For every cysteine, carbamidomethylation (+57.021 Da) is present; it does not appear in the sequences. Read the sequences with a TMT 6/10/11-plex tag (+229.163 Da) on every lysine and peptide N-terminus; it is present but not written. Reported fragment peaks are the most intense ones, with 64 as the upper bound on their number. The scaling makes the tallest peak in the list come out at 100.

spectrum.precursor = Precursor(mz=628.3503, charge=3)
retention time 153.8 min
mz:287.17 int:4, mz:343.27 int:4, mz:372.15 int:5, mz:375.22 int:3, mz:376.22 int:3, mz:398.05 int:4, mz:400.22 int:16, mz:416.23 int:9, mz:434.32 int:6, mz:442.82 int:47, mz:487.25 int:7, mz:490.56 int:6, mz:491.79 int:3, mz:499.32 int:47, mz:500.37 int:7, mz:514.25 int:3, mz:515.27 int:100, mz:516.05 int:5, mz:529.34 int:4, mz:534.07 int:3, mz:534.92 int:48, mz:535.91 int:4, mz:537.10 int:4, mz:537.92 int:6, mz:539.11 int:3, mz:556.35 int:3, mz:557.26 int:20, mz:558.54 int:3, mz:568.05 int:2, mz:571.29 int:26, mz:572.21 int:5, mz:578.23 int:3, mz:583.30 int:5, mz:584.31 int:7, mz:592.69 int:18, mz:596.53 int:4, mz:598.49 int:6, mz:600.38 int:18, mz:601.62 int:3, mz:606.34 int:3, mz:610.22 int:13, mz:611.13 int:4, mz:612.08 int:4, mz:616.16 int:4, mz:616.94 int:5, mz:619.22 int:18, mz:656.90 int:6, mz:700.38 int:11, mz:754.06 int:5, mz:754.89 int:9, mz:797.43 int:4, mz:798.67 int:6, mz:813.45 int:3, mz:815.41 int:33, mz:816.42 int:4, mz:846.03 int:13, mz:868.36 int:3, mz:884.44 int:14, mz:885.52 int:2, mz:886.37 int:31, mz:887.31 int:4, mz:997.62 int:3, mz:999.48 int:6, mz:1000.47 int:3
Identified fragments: b1 343.27, y3 375.22, b7^2 442.82, a3 487.25, b8^2 499.32, b3 515.27, b9^2 534.92, y5 571.29, y5+i 572.21, y11^2 or b10^2 592.69, y6 700.38, b13^2 754.89, b6 813.45, y7 815.41, y7+i 816.42, b15-H2O^2 846.03, b7 884.44, b7+i 885.52, y8 886.37, y8+i 887.31, b8 997.62, y9 999.48, y9+i 1000.47
Shortlist:
1. IATPSNALADEPVSIR: confident
Monoisotopic mass: 1882.0363 Da
Intensity explained: 65%
Cleavages seen: 9 of 15
Measured neutral mass: 1882.029 Da
Cleavage: one end was not made by the enzyme

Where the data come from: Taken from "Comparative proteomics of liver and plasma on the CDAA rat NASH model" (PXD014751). Organism(s): Rattus norvegicus. Peptides were generated by digestion with trypsin. Spectra from Orbitrap Fusion Lumos, fragmentation method CID. Fragment m/z values are accurate only to about 0.5.